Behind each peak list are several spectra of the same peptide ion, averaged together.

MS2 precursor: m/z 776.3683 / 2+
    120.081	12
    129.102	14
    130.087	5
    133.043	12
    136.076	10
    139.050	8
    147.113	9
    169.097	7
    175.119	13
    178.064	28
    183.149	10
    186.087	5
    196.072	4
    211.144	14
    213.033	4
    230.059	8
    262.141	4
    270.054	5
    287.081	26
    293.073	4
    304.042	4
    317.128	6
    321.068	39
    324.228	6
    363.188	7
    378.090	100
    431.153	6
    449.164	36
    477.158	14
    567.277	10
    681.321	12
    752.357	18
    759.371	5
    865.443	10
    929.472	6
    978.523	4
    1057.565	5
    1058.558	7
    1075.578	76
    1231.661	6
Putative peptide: C[Carbamidomethyl]C[Carbamidomethyl]GVPLIANGFTDK
Confidence: confident
Modifications: carbamidomethylation on C1 and carbamidomethylation on C2 | Elemental formula: C66H106N18O21S2 | Calculated mass: 1550.7221 Da | Backbone bonds with an ion: 11 of 13 | Species: Escherichia coli
Explained peaks:
120.081: immonium F
129.102: y(1)-H2O
130.087: y(1)-NH3
133.043: a(1)
147.113: y(1)
183.149: PL-CO internal
186.087: AN internal
211.144: PL internal
262.141: y(2)
293.073: a(2)
317.128: C[Carbamidomethyl]GV internal
321.068: b(2)
324.228: PLI internal
363.188: y(3)
378.090: b(3)
449.164: a(4)
477.158: b(4)
567.277: y(5)
681.321: y(6)
752.357: y(7)
865.443: y(8)
978.523: y(9)
1057.565: y(10)-H2O
1058.558: y(10)-NH3
1075.578: y(10)
1231.661: y(12)

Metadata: Biological source: Escherichia coli. The fragmentation method was HCD.